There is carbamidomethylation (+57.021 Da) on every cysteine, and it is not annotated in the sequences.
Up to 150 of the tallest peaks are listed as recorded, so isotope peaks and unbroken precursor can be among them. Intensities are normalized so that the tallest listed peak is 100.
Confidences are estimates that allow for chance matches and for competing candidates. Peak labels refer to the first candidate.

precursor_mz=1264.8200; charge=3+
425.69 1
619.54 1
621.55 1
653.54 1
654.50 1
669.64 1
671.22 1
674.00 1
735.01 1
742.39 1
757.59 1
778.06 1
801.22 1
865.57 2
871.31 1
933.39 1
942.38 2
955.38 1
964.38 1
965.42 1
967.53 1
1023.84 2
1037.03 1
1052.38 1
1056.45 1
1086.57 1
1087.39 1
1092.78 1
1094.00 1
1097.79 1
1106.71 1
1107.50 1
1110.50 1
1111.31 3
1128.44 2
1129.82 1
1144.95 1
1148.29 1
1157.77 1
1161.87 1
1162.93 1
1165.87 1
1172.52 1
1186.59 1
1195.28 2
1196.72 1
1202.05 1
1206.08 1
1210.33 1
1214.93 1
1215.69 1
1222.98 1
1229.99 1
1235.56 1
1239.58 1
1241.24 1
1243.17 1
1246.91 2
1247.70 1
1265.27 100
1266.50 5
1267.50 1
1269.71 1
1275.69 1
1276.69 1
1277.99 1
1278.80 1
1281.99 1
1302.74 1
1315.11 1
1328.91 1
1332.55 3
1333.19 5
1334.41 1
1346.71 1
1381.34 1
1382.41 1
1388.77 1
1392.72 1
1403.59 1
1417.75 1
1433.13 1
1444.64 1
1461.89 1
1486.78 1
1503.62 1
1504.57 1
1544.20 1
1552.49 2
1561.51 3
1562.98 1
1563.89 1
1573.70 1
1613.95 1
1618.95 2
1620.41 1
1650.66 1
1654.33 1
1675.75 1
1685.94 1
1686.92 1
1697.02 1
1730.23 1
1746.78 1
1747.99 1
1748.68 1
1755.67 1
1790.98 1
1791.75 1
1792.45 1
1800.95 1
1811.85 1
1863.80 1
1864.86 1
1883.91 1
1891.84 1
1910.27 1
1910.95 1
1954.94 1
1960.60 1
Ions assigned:
y16: 1883.91
y16(2+): 942.38
y17(2+) +Y: 1023.84
y19(2+) +NQ: 1144.95
y20(2+) +T: 1195.28
y22(2+) +FQ: 1333.19
y24(2+) +TV: 1433.13
y26(2+) +PC: 1561.51
y27(2+) +N: 1618.95
y29(2+) +CN: 1755.67
b7: 671.22
b11: 1128.44
b12 +F: 1275.69
b13 +Q: 1403.59
b16 +TNQ: 1746.78
b25(2+): 1388.77
b29(2+): 1620.41
y9-H2O: 1086.57
y13-H2O: 1444.64
y20-H2O(2+): 1186.59
b11-H2O: 1110.50
b14-H2O: 1486.78
b17-H2O: 1891.84
b19-H2O(2+): 1106.71
b22-H2O(2+): 1243.17
b32-H2O(2+): 1800.95
y9-H2O 13C: 1087.39
Sequence: APGGCNNPCTVFQTNQYCCTN[+0.9840]GQ[+0.9840]GSCSDTEYSR
Chance of being right: 0.75
Alternative assignments: APGGCNNPCTVFQTN[+0.9840]QYCCTN[+0.9840]GQGSCSDTEYSR (0.10)
Localization is not certain.
From protein: Osmotin-like protein OSM34 (OSM34, P50700)
Species: Arabidopsis thaliana
Precursor neutral mass: 3791.438 Da

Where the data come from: Origin (species): Arabidopsis thaliana. Recorded for this sample: strain: Columbia-0; genotype: wild type; time: 10 d growth, 5 min treatment; medium: modified Murashige and Skoog liquid medium with 1% sucrose; extract: soluble fraction, phosphopeptides enriched by TiO2; fraction: SCX fraction 6. Instrument used: LTQ Orbitrap. Fragment tolerance: 0.5 m/z.